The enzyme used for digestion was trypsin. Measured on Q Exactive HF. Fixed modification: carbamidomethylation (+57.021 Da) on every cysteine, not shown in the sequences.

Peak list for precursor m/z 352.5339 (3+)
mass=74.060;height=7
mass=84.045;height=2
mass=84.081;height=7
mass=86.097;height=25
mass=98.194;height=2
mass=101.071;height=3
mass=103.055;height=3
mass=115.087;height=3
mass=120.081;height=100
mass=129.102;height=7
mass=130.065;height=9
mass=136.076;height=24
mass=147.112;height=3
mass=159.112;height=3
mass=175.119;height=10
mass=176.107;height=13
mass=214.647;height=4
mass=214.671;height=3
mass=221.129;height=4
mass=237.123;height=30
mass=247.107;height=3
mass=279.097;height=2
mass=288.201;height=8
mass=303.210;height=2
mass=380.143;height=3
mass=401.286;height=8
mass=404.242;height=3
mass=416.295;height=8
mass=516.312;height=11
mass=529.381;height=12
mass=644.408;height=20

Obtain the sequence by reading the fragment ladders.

Precursor neutral mass is 1054.580 Da (m/z 352.5339, charge state 3+).

y ladder, starting at 19.018 for water plus a proton, read from the C-terminus:
y1 147.112: +128.094 = K
y2 303.210: +156.098 = R
y3 416.295: +113.085 = L/I
y4 529.381: +113.086 = L/I
y5 644.408: +115.027 = D
Spacing between the final y ion and MH+: 411.18 = residues left unassigned

Partial sequence: <gap 411.18>DLLRK. I and L are not distinguished.

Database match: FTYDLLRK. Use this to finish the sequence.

411.18: FTY, 411.179 by calculation
Peptide mass: 1054.581 Da (calculated).

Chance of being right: 0.99
Fragment ions: 120.081 imm. F, 86.097 imm. L/I, 136.076 imm. Y, 644.408 y5, 529.381 y4, 416.295 y3, 129.102 y1-H2O, 84.081 imm. K-NH3, 74.060 y1 2+, 221.129 a2, 404.242 y6 2+, 380.143 internal-TYD, 147.112 y1, 303.210 y2, 279.097 internal-YD